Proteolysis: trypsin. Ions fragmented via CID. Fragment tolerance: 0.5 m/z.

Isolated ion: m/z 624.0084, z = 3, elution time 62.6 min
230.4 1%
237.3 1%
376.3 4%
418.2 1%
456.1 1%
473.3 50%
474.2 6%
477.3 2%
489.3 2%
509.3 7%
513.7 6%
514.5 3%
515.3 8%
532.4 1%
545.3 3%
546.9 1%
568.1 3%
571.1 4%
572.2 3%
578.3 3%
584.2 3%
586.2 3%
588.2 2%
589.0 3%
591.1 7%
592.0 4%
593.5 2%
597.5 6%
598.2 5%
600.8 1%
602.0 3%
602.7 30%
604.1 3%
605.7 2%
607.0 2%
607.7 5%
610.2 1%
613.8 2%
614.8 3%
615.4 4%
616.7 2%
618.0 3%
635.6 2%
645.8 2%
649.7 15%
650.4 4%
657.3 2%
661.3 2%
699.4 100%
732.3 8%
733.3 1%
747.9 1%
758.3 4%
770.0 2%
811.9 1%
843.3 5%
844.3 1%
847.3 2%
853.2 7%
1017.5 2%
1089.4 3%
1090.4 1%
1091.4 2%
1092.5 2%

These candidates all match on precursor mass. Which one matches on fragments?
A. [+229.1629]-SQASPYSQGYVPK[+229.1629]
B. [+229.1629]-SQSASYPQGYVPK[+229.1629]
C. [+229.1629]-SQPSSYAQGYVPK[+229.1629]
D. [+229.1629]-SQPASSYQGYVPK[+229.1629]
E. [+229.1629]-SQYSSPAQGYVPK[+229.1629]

Option B.

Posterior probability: 0.99
What each peak is:
m/z 376.3: y1+
m/z 473.3: y2+
m/z 474.2: y2+ isotope
m/z 509.3: y7++
m/z 515.3: b3-NH3+
m/z 586.2: b4-NH3+
m/z 649.7: b10++
m/z 699.4: b11++
m/z 853.2: b6+